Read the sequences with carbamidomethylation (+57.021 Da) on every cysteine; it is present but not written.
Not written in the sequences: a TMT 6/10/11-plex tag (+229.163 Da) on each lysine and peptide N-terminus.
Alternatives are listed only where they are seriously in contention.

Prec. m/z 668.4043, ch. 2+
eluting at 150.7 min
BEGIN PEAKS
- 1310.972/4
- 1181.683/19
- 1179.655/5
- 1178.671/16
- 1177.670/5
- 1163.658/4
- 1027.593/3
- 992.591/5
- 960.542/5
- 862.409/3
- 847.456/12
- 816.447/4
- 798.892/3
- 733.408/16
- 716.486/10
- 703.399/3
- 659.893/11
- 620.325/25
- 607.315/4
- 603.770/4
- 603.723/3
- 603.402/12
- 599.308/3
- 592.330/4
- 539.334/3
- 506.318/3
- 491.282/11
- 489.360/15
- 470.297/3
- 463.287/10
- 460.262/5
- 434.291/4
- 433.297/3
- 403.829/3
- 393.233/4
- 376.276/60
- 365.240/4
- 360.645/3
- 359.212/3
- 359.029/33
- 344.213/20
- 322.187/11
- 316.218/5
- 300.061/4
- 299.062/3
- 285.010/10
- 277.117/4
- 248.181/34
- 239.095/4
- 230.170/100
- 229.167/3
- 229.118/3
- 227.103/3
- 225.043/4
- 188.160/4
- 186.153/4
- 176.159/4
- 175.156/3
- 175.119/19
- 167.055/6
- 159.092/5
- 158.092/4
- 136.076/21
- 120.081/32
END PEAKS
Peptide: NFELNLK, probability 99%
Mods: only the fixed ones; Formula: C56[13C]8H104N12[15N]2O16; Theoretical neutral mass: 1334.7964 Da; Cleavages seen: 6 of 6; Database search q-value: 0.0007; Protein match: Pentatricopeptide repeat-containing protein 1, mitochondrial (PTCD1, O75127); Position in protein: 242-248; Protein's organism: Homo sapiens
Explained peaks: 120.081 [imm. F] | 230.170 [whole tag] | 316.218 [a1] | 344.213 [b1] | 376.276 [y1] | 463.287 [a2] | 489.360 [y2] | 491.282 [b2] | 592.330 [a3] | 603.402 [y3] | 620.325 [b3] | 659.893 [p-NH3^2] | 716.486 [y4] | 733.408 [b4] | 847.456 [b5] | 960.542 [b6] | 992.591 [y6]

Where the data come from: Source organism: Homo sapiens. enzyme=trypsin. MS/MS on Q Exactive, fragmentation by HCD.